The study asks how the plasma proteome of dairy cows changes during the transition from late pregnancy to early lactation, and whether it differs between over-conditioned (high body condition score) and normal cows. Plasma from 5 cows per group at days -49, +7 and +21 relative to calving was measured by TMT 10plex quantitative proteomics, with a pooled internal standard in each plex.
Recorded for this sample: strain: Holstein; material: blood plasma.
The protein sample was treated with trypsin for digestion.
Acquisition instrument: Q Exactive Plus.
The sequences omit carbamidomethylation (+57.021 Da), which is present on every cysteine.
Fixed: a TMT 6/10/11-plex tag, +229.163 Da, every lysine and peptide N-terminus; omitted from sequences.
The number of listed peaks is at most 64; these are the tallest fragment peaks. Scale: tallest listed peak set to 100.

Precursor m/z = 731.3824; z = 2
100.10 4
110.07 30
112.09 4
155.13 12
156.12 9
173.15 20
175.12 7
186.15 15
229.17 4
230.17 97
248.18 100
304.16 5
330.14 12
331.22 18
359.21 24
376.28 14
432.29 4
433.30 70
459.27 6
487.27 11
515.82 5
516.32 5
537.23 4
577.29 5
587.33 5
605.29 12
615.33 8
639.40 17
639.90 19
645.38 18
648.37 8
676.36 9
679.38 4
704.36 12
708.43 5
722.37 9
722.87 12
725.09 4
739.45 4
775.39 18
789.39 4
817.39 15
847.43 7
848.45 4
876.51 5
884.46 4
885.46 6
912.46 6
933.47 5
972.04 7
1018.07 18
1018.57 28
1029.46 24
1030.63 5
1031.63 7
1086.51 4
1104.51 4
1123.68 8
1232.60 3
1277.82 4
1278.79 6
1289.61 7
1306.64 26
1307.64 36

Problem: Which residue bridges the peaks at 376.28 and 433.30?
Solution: The separation is 57.02, consistent with glycine (G) at residue mass 57.02.

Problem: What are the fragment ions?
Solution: y1 +K at 376.28, y2 +G at 433.30, y4 +PD at 645.38, y6 +DS at 847.43, b1 +E at 359.21, b2 +Q at 487.27, b3 +Q at 615.33, b5 +DS at 817.39, b7 +PD at 1029.46, a1 at 331.22, a2 at 459.27, a3 at 587.33, a5 at 789.39, prec-H2O²⁺ at 722.37, prec-NH3²⁺ at 722.87, cleaved tag at 230.17

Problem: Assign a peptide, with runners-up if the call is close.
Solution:
1) EQQDSPDGK | 0.99

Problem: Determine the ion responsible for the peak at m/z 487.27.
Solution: The annotation at m/z 487.27 is b2, which stands for the first 2 residues (EQ), charge 1+.

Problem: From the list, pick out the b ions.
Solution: b1, b2, b3, b5 and b7.